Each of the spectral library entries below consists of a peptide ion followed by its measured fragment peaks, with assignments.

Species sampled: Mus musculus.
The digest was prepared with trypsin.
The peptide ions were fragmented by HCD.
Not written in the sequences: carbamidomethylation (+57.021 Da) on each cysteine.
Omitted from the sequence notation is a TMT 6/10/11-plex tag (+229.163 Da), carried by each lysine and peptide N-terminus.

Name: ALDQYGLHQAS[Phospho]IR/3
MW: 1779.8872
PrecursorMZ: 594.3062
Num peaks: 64
101.07 10 immonium Q
110.07 100 immonium H
112.09 3 immonium R-NH3
116.07 2
136.08 55 immonium Y
144.07 8
155.09 9
158.09 7 y1-NH3
167.06 2
173.15 2
175.12 26 y1
221.49 3
223.16 2 int LH-CO
230.17 21 whole tag
234.12 2
239.10 2
249.10 3
251.15 3 int LH
266.13 9 int HQ
271.18 3 y2-NH3
273.21 6 a1
285.01 3
288.20 15 y2
301.21 13 b1
303.02 3
308.17 3 int GLH
329.68 9
337.19 10
340.20 5
347.19 20 y6-H3PO4++
355.07 2
356.07 3
357.23 2 y3-H3PO4
373.08 2
379.21 3 int LHQ
410.72 2
411.23 2
414.29 16 b2
428.26 27 y4-H3PO4
431.32 2
457.33 2
529.32 52 b3
538.31 10
539.30 10
546.35 12
555.64 2
556.32 36 y5-H3PO4
561.64 6 precursor-H3PO4+++
564.31 3 b8++
572.82 2
574.33 2
629.38 3 a4
657.38 44 b4
658.35 2
676.35 6
693.38 22 y6-H3PO4
792.45 3 a5
806.47 6 y7-H3PO4
820.44 14 b5
863.49 14 y8-H3PO4
877.46 43 b6
962.55 11 a7
990.55 14 b7
1110.94 2
Certainty: 99%

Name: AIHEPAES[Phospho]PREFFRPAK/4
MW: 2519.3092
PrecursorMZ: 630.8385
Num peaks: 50
102.06 9 immonium E
110.07 68 immonium H
112.09 4 immonium R-NH3
120.08 16 immonium F
141.10 7
185.42 5
230.17 74 whole tag
239.11 5 int HE-CO
249.10 7 int HE-H2O
251.15 7 int IH
262.18 5
267.11 5 int HE
272.69 6 y3++
273.21 13 a1
276.18 26 b3++
276.31 5
301.21 37 b1
330.58 5
340.70 9 b4++
376.28 27 y1
386.30 6 a2
414.29 58 b2
447.32 8 y2
459.61 29 y9+++
459.94 31 y9+++ isotope
482.95 5
497.81 6 y6++
531.79 5
544.37 40 y3
551.35 29 b3
562.33 7 y7++
577.64 5
581.66 10
581.99 33
602.09 6
602.33 7
606.34 8 precursor-H3PO4++++
606.59 100
611.10 30
652.40 6 a4
670.69 19
676.69 5
680.39 36 b4
689.04 6
755.74 18
863.47 18
863.97 23
871.98 16 y13-H3PO4++
872.48 26 y13-H3PO4++ isotope
937.00 17
Certainty: 99%

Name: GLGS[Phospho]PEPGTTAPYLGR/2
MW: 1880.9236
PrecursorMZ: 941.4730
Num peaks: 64
112.09 5 immonium R-NH3
158.09 5 y1-NH3
167.08 7
175.12 20 y1
230.17 31 whole tag
232.14 7 y2
233.13 11 int PY-CO
238.12 4 int PGT-H2O
256.13 4 int PGT
259.20 8 a1
261.12 14 int PY
272.17 5
287.19 30 b1
321.16 5
328.20 6 y3-NH3
339.17 5
345.23 4 y3
372.28 21 a2
374.21 6 int PYL
400.28 24 b2
410.20 5
428.21 3 int PGTTA
457.30 20 b3
516.34 6
526.32 65 b4-H3PO4
544.33 20
545.31 4
588.32 10 y5-NH3
595.38 4
605.34 19 y5
623.37 9 b5-H3PO4
676.38 9 y6
724.42 8
742.43 4
752.42 27 b6-H3PO4
770.43 12
777.43 5 y7
850.39 7 b6
870.47 7
883.48 14
892.48 100 precursor-H3PO4++
901.49 61
935.50 4 y9
988.52 6
1015.52 5 y10-NH3
1032.55 59 y10
1108.59 4 b10-H3PO4
1143.58 5 y11-H2O
1161.60 6 y11
1179.62 6 b11-H3PO4
1214.62 4
1240.64 4 y12-H2O
1258.65 46 y12
1327.67 5 y13-H3PO4
1384.69 11 y14-H3PO4
1402.70 4
1554.79 5
1625.83 8
1626.83 16
1628.84 11
1629.84 13
1643.85 4
1644.84 6
1646.86 5
Certainty: 99%